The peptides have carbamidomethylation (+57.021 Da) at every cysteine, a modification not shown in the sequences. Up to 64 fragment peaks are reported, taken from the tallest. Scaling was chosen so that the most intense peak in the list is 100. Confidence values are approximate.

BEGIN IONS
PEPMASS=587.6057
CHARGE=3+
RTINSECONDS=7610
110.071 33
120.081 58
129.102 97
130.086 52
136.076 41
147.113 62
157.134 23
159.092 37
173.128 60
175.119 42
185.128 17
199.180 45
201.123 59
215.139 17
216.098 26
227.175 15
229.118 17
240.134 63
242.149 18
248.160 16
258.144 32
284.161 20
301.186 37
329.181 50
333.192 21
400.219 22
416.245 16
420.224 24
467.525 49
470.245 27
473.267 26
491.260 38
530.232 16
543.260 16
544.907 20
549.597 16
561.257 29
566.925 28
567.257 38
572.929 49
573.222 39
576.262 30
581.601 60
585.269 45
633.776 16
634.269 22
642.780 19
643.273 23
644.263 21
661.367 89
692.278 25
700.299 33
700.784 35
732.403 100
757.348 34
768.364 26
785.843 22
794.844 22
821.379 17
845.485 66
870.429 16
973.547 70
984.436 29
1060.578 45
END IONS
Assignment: DRGEDALIVYDDLTK and a calcium ion in place of two protons (+37.947 Da), position not fixed by the fragments, 90%
Neutral mass: 1759.795 Da
Marked peaks: 129.102 [y(1)-H2O]; 130.086 [y(1)-NH3]; 136.076 [Y immonium]; 147.113 [y(1)]; 248.160 [y(2)]; 573.222 [b(5)]; 581.601 [p-H2O^3]; 634.269 [b(11)-H2O^2]; 643.273 [b(11)^2]; 644.263 [b(6)]; 692.278 [b(12)-NH3^2]; 700.784 [b(12)^2]; 757.348 [b(7)]; 870.429 [b(8)]

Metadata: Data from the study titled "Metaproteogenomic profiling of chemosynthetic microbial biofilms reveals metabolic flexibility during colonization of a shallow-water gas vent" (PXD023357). Sample details: organism: microbial mat metagenome (Epsilon- and Gammaproteobacteria); material: filamentous microbial biofilm; setting: shallow-water marine gas vent, about 3 m depth; extract: total protein, Laemmli buffer and urea, in-gel trypsin digest; method: label-free nanoLC-MS/MS, C18, Q Exactive HF, data-dependent acquisition. Cleaved with trypsin.